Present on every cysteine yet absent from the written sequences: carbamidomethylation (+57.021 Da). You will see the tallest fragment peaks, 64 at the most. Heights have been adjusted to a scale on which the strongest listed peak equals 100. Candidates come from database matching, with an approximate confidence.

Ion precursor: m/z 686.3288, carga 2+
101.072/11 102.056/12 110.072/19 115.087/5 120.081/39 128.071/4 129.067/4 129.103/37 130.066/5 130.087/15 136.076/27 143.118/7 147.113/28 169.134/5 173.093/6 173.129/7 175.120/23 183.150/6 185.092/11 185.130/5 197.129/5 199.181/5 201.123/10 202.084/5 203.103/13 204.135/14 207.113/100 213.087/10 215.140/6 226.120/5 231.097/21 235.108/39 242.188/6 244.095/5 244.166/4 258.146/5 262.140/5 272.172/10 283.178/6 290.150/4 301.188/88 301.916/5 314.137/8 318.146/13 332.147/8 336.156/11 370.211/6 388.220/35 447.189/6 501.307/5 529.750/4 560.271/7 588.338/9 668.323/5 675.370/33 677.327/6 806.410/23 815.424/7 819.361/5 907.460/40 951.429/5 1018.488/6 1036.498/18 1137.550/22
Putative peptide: SFTETMSSLSPGK [99%]
Elemental formula: C58H94N14O22S | Matched intensity: 76% | Bond coverage: 11 of 12 | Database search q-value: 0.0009 | Source protein: MYG1 exonuclease (MYG1, Q9HB07) | Observed mass: 1370.643 Da | Order not shown by the fragments: S1-F2
Ion assignments:
101.072/11[none] 102.056/12[immonium E] 110.072/19[none] 115.087/5[none] 120.081/39[immonium F] 128.071/4[none] 129.067/4[none] 129.103/37[y1-H2O] 130.066/5[none] 130.087/15[y1-NH3] 136.076/27[none] 143.118/7[none] 147.113/28[y1] 169.134/5[none] 173.093/6[none] 173.129/7[internal SL-CO] 175.120/23[none] 183.150/6[none] 185.092/11[internal SP] 185.130/5[none] 197.129/5[none] 199.181/5[none] 201.123/10[internal SL] 202.084/5[none] 203.103/13[internal TE-CO] 204.135/14[y2] 207.113/100[a2] 213.087/10[internal TE-H2O] 215.140/6[none] 226.120/5[none] 231.097/21[internal TE] 235.108/39[b2] 242.188/6[none] 244.095/5[none] 244.166/4[none] 258.146/5[none] 262.140/5[none] 272.172/10[none] 283.178/6[y3-H2O] 290.150/4[none] 301.188/88[y3] 301.916/5[none] 314.137/8[internal TET-H2O] 318.146/13[b3-H2O] 332.147/8[internal TET] 336.156/11[b3] 370.211/6[y4-H2O] 388.220/35[y4] 447.189/6[b4-H2O] 501.307/5[y5] 529.750/4[none] 560.271/7[y11-H2O++] 588.338/9[y6] 668.323/5[none] 675.370/33[y7] 677.327/6[precursor-H2O++] 806.410/23[y8] 815.424/7[none] 819.361/5[none] 907.460/40[y9] 951.429/5[none] 1018.488/6[y10-H2O] 1036.498/18[y10] 1137.550/22[y11]

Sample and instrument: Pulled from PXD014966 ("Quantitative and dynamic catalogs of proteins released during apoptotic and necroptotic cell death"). The sample analysed here came from Homo sapiens. Urea denaturation and sonication, DTT reduction, iodoacetamide alkylation, LysC/trypsin overnight digestion, C18 StageTip cleanup; label-free LC-MS/MS on Orbitrap instruments. Sample conditions: time: 7 h; method: label-free. The peptides result from digestion with trypsin. The method of fragmentation was HCD.